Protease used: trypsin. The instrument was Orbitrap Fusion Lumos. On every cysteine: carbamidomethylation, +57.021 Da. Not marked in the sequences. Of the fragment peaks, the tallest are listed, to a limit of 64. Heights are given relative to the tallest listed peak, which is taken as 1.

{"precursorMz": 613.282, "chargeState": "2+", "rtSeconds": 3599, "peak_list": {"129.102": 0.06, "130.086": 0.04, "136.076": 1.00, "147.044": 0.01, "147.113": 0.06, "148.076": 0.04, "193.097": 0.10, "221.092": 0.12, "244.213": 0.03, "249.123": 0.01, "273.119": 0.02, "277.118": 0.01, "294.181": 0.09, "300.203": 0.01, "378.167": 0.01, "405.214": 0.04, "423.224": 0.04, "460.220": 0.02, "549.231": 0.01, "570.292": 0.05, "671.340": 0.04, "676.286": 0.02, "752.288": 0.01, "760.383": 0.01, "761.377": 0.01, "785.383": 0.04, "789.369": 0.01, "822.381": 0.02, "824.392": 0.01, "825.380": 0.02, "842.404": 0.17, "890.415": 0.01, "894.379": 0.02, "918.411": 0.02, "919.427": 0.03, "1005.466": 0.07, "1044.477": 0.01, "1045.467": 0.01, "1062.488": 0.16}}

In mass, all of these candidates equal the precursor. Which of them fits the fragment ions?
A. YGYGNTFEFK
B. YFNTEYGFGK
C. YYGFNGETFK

YGYGNTFEFK, choice A. Matched b and y ion counts: 10 for A, 2 for B and 4 for C.

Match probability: 0.99
Peak identities:
ion	m/z
y1-H2O	129.102
y1-NH3	130.086
Y immonium	136.076
y1	147.113
a2	193.097
b2	221.092
int TF	249.123
int GNT	273.119
int FE	277.118
y2	294.181
int TFE	378.167
y3-H2O	405.214
y3	423.224
y4	570.292
y5	671.340
y6	785.383
y7-H2O	824.392
y7-NH3	825.380
y7	842.404
y8	1005.466
y9-H2O	1044.477
y9-NH3	1045.467
y9	1062.488